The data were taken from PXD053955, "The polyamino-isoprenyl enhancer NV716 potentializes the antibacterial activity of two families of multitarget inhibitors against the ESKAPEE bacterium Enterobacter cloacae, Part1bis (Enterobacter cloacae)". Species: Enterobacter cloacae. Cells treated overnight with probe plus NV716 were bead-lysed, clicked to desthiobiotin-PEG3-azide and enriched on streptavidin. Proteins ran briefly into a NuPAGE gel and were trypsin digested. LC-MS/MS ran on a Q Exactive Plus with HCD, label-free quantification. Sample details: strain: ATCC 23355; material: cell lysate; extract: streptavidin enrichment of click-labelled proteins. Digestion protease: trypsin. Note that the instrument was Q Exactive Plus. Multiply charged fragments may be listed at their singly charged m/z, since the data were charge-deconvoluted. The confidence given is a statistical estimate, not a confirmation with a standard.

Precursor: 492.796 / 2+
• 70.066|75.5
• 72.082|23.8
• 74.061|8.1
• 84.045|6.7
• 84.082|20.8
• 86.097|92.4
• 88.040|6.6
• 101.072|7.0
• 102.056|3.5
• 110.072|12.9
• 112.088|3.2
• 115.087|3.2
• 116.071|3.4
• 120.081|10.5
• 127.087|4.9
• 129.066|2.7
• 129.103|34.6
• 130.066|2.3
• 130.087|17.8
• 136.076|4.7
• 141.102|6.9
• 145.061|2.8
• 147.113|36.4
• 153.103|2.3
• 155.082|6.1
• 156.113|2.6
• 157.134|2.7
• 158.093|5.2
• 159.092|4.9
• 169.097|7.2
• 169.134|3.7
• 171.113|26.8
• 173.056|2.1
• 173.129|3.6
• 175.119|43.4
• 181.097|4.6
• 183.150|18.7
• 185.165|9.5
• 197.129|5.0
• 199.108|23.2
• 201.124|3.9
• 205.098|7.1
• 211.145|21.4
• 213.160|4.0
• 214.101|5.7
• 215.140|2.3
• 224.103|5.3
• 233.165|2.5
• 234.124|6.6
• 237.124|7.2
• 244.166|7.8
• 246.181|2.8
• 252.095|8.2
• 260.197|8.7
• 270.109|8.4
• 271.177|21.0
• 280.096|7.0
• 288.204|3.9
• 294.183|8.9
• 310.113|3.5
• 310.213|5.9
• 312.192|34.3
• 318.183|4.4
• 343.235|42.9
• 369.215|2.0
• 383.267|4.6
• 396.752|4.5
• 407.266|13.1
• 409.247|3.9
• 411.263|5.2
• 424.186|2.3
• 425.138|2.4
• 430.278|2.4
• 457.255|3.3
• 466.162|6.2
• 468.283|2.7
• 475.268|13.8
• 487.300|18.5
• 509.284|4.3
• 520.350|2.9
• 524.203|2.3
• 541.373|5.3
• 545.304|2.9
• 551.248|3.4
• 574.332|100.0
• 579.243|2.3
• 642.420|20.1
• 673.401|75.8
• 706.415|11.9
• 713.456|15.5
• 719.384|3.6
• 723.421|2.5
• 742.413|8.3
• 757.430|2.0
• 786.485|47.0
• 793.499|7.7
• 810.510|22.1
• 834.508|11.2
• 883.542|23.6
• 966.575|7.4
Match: TPLVSGAAIR
How sure: secure
Competing matches: nothing close
Matched intensity: 57%
Annotated peaks:
m/z 70.066: immonium P
m/z 72.082: immonium V
m/z 74.061: a1
m/z 86.097: immonium L/I
m/z 101.072: int GA-CO
m/z 112.088: immonium R-NH3
m/z 129.066: int GA
m/z 145.061: int SG
m/z 158.093: y1-NH3
m/z 171.113: a2
m/z 175.119: y1
m/z 181.097: b2-H2O
m/z 183.150: int PL-CO
m/z 185.165: int LV-CO
m/z 199.108: b2
m/z 211.145: int PL
m/z 213.160: int LV
m/z 271.177: y2-NH3
m/z 288.204: y2
m/z 294.183: b3-H2O
m/z 310.213: int PLV
m/z 312.192: b3
m/z 383.267: a4
m/z 411.263: b4
m/z 430.278: y4
m/z 487.300: y5
m/z 574.332: y6
m/z 673.401: y7
m/z 786.485: y8
m/z 883.542: y9